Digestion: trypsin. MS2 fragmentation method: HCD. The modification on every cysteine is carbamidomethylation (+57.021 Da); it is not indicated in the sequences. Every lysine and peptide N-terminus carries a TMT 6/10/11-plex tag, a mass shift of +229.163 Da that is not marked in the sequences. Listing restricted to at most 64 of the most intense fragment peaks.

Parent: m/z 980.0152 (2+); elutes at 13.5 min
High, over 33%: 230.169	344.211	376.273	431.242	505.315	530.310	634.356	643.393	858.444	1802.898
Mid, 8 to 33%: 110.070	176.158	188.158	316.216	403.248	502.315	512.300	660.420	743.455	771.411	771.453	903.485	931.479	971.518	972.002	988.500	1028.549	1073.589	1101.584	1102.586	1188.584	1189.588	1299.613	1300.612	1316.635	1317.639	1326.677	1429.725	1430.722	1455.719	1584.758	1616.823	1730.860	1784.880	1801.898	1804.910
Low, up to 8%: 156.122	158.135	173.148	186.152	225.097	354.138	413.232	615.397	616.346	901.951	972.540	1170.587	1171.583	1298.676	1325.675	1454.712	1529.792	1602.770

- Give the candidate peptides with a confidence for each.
  NSVLQCGISHEEK
Certainty: firm
Alternatives: none found

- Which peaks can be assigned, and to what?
  intact tag: 230.169
b2: 431.242
b3: 530.310
b4: 643.393
y5: 858.444
y2: 505.315
y1: 376.273
b1: 344.211
y3: 634.356
a3: 502.315
b7: 988.500
y8 iso1: 1189.588
y8: 1188.584
b5: 771.453
y7: 1028.549
y4: 771.411
a2: 403.248
b8 iso1: 1102.586
b8: 1101.584
b6: 931.479
y9-NH3 iso1: 1300.612
immonium H: 110.070
y9-NH3: 1299.613
y9 iso1: 1317.639
a8: 1073.589
y10: 1429.725
a1: 316.216
a5: 743.455
b3-H2O: 512.300
y9: 1316.635
a6: 903.485
b9-NH3: 1171.583
a4: 615.397
y3-H2O: 616.346
b2-H2O: 413.232
b11: 1454.712
b10: 1325.675
int. SHE: 354.138
int. SH: 225.097

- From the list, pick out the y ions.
  y1, y2, y3, y4, y5, y7, y8, y9 and y10.